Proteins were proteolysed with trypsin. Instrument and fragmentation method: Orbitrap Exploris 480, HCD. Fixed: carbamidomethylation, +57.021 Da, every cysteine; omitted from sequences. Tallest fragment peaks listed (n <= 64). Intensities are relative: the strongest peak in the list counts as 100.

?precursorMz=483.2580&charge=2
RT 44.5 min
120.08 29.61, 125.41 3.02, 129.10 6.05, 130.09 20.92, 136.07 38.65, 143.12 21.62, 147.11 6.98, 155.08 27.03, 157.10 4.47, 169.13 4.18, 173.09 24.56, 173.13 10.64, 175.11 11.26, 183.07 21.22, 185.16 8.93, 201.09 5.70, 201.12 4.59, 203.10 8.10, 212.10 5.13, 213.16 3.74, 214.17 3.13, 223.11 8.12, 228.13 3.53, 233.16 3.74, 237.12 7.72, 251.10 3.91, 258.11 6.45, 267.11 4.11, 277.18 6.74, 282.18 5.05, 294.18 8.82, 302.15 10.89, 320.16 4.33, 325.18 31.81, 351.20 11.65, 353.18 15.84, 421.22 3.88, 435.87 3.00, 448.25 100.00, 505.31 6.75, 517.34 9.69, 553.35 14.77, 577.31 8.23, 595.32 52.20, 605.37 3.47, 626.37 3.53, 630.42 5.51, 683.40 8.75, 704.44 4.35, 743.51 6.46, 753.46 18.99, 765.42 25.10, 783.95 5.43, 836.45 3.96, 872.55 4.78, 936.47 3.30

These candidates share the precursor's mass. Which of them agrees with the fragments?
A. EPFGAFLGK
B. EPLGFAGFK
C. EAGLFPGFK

Candidate C.

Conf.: secure, 99%
What each peak is: 147.11 y1, 294.18 y2, 351.20 y3, 448.25 y4, 595.32 y5, 765.42 y7, 836.45 y8, 201.09 b2, 258.11 b3, 129.10 y1-H2O, 130.09 y1-NH3, 183.07 b2-H2O, 353.18 b4-H2O, 173.09 a2, 155.08 int. PG, 302.15 int. FPG, 120.08 F immonium